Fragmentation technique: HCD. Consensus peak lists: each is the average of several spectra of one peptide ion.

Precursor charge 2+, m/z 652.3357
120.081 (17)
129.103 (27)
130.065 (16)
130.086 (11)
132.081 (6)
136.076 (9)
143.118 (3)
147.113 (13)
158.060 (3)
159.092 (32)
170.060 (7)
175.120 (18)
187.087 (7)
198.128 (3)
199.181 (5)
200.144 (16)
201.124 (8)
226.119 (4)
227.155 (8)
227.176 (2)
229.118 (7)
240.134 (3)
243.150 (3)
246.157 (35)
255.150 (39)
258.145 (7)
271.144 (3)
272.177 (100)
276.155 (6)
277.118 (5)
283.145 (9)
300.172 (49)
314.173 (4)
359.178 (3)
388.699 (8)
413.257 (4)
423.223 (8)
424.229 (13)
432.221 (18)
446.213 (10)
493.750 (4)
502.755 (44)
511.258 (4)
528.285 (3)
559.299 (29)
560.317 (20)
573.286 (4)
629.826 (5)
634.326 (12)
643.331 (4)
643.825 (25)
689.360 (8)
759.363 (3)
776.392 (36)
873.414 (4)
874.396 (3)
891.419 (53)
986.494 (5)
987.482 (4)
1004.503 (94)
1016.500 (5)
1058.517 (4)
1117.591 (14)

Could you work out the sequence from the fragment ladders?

Since the precursor at m/z 652.3357 has charge 2+, its neutral mass is 1302.657 Da.

y ions in order from the C-terminus, measured from water plus a proton (19.018):
y1 175.120: +156.102 = R
y2 246.157: +71.037 = A
y 432.221: +186.064 = possibly W, or A + D, or E + G
y 560.317: +128.096 = K
y 689.360: +129.043 = E
y 776.392: +87.032 = S
y 891.419: +115.027 = D
y 1004.503: +113.084 = L/I
y 1117.591: +113.088 = L/I
Whole peptide (MH+) minus the last y ion: 186.07 = W

b series read N-terminus first; origin at a proton (1.007):
b2 300.172: +299.165 = possibly L/I + W
b3 413.257: +113.085 = L/I
b4 528.285: +115.028 = D
b 1058.517: +530.232 = a stretch that the mass alone does not identify
From the final b ion to the full peptide (MH+, water subtracted): 227.14 = possibly A + R, or L/I + N, or Q + V

These steps get as far as WLLDSEK(186.064 Da)AR, leaving the gaps open. Mass does not tell L from I, so L stands for either.

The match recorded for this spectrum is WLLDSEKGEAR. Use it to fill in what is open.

Gap 186.064 -> GE (186.064)
Whole peptide: calculated 1302.657 Da, measured 1302.657.

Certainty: almost certain, 99%
Fragment assignments:
159.09 imm W
175.12 y1
199.18 LL-CO internal
201.12 LD-CO internal
227.18 LL internal
229.12 LD internal
240.13 EK-H2O internal
246.16 y2
258.15 EK internal
272.18 a2
300.17 b2
388.70 y7++
413.26 b3
432.22 y4
446.21 y8++
493.75 y9-H2O++
502.76 y9++
528.29 b4
559.30 y10++
560.32 y5
643.33 parent-H2O++
643.83 parent-NH3++
689.36 y6
759.36 y7-NH3
776.39 y7
873.41 y8-H2O
874.40 y8-NH3
891.42 y8
986.49 y9-H2O
987.48 y9-NH3
1004.50 y9
1058.52 b9
1117.59 y10